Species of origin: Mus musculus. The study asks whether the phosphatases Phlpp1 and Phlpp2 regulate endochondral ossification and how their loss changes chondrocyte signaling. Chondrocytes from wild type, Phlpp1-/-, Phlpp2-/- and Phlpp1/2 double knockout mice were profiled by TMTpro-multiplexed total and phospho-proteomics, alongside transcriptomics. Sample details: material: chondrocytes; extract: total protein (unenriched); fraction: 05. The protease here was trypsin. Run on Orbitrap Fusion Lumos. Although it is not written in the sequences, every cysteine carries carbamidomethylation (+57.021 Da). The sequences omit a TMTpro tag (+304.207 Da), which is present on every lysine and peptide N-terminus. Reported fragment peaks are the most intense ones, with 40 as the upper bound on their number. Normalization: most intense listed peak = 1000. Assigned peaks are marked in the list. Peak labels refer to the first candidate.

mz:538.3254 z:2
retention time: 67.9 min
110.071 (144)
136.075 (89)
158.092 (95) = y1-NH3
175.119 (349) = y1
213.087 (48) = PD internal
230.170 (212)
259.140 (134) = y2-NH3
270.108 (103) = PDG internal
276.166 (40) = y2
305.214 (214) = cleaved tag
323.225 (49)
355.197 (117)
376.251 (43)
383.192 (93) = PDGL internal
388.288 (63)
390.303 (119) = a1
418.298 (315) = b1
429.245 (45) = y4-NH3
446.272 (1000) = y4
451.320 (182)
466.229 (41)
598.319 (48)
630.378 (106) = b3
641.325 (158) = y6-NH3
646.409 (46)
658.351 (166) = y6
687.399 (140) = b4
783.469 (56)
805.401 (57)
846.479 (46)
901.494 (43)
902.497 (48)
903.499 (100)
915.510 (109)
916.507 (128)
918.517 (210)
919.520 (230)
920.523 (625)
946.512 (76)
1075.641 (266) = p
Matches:
1. LPDGLTR - 0.75
2. LPDGITR - 0.20
Measured neutral mass: 1074.636 Da